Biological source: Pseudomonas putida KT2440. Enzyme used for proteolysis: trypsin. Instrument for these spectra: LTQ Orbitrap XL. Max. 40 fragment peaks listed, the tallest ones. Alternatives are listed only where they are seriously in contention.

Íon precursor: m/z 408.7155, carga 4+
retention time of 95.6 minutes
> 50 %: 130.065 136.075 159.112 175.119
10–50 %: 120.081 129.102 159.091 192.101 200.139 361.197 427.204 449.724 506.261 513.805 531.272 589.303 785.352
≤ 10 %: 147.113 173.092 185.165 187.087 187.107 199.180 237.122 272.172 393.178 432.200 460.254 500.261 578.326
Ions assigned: 175.119 is y1 | 427.204 is y3 | 785.352 is y6 | 393.178 is y6++ | 449.724 is y7++ | 506.261 is y8++ | 187.107 is b2 | 159.112 is a2 | 173.092 is int TA | 136.075 is immonium Y
ID: SVYTAVLIDKDHDR
ID confidence: 0.90
Other candidates: nothing close
Modified residues: none
Precursor error: +0.9 ppm
Bond coverage: 6 of 13
Taxon: Pseudomonas putida
Measured neutral mass: 1630.833 Da